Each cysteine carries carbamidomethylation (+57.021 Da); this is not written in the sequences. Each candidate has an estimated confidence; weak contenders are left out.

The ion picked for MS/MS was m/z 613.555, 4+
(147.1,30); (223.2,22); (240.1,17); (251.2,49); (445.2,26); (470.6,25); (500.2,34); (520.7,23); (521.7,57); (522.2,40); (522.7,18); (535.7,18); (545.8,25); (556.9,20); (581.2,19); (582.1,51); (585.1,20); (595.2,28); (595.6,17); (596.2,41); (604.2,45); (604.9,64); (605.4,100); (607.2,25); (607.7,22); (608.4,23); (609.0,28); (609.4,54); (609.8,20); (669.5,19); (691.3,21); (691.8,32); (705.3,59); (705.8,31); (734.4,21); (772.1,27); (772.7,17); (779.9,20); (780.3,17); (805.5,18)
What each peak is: 705.3 is b11(2+), 521.7 is y9(2+), 609.4 is p-H2O(4+), 251.2 is b2, 147.1 is y1, 445.2 is y4, 223.2 is a2 or y4(2+), 734.4 is y18(3+), 779.9 is y13(2+)
Best hit: HLEQQEKHLEHPEQQDGQLK
Est. probability: 90%
Mods: none; Share of listed intensity explained: 27%; Bonds covered: 5 of 19; Observed mass: 2450.191 Da; Stretches of unproven order: H1-L2, E3-K7, H8-H11, P12-D16, G17-L19

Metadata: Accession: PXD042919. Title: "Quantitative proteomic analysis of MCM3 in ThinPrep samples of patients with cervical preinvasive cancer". The sample analysed here came from Homo sapiens. The sample: material: cervical cytology cells (ThinPrep liquid-based sample); method: Orbitrap Fusion Lumos, DDA. The proteins were cleaved with trypsin. Expect fragment mass errors of up to 0.5 m/z.